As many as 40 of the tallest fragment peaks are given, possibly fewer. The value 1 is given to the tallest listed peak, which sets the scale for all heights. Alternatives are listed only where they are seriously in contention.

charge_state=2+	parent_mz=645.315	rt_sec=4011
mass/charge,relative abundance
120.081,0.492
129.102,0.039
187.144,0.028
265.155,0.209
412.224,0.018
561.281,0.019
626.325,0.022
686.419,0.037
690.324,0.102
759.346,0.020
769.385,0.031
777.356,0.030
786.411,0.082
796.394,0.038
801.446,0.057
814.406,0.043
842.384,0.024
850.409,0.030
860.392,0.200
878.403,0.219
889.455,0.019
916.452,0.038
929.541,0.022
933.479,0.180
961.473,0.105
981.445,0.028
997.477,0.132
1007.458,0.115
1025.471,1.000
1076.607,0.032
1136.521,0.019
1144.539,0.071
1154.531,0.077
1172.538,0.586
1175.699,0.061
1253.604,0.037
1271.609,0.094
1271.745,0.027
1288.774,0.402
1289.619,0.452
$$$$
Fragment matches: 265.155 y(2) | 412.224 y(3) | 561.281 b(5) | 690.324 b(6) | 777.356 b(7) | 878.403 b(8) | 1025.471 b(9) | 1172.538 b(10) | 626.325 b(6)-CH4SO | 759.346 b(7)-H2O | 814.406 b(8)-CH4SO | 860.392 b(8)-H2O | 961.473 b(9)-CH4SO | 1007.458 b(9)-H2O | 1154.531 b(10)-H2O | 850.409 a(8) | 997.477 a(9) | 1144.539 a(10) | 1289.619 parent | 120.081 imm. F
Best candidate: RIM(ox)SGESTFFV - 99%
Chemical formula: C57H88N14O18S
Bond coverage: 6 of 10
Protein's organism: Homo sapiens
Precursor neutral mass: 1288.615 Da
Residues the ladder does not order: R1-G5

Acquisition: Organism(s): Homo sapiens. Sample details: run type: fraction series; strain: SK-N-MC expressing HLA-A*02:01; material: cells; health: Ewing sarcoma; treatment: untreated; extract: HLA class I peptides (bb7.2 immunoprecipitation); fraction: 7. The samples were not digested with a protease. MS used: Orbitrap Fusion.